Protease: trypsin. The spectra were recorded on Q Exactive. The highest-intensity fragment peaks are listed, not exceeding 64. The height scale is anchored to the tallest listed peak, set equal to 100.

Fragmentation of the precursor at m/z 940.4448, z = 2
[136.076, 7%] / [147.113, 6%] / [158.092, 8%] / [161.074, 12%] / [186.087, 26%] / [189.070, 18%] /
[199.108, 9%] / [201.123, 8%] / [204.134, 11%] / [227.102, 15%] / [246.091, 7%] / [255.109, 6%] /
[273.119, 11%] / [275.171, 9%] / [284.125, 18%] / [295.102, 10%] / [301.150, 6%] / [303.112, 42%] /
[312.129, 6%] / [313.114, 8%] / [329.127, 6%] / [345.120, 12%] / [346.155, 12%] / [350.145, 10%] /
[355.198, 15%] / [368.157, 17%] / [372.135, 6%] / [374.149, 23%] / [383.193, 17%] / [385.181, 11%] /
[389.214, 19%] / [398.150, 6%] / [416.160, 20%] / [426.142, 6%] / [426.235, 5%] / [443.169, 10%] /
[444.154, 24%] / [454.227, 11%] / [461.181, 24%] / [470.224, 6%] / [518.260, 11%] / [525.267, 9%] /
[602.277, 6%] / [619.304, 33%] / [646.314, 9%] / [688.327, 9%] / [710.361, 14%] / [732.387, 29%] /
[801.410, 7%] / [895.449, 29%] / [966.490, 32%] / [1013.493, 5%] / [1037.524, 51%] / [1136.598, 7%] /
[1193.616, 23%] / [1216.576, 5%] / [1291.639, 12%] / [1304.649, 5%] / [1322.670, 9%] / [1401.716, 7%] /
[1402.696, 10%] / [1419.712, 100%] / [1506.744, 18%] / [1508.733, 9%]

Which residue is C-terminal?
K, lysine.

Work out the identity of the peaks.
136.076: Imm-Y; 147.113: y1; 158.092: internal-NA-CO; 161.074: a2; 186.087: internal-NA; 189.070: b2; 199.108: internal-PE-CO; 204.134: y2; 227.102: internal-PE; 246.091: internal-MN; 255.109: internal-NAS-H2O; 273.119: internal-NAS; 275.171: y3; 284.125: internal-PEG; 303.112: b3; 346.155: a4; 374.149: b4; 383.193: internal-PEGV; 389.214: y4; 443.169: b5-H2O; 444.154: b5-NH3; 454.227: internal-PEGVA; 461.181: b5; 518.260: y5; 525.267: internal-PEGVAA; 602.277: y6-NH3; 619.304: y6; 710.361: y14(2+); 732.387: y7; 895.449: y8; 966.490: y9; 1037.524: y10; 1136.598: y11; 1193.616: y12; 1304.649: y13-H2O; 1322.670: y13; 1402.696: y14-NH3; 1419.712: y14; 1506.744: y15

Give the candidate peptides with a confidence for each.
GMNASPEGVAAYLTENAGK
ID confidence: confident

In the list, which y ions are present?
y1, y2, y3, y4, y5, y6, y7, y8, y9, y10, y11, y12, y13, y14 and y15.

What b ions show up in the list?
b2, b3, b4 and b5.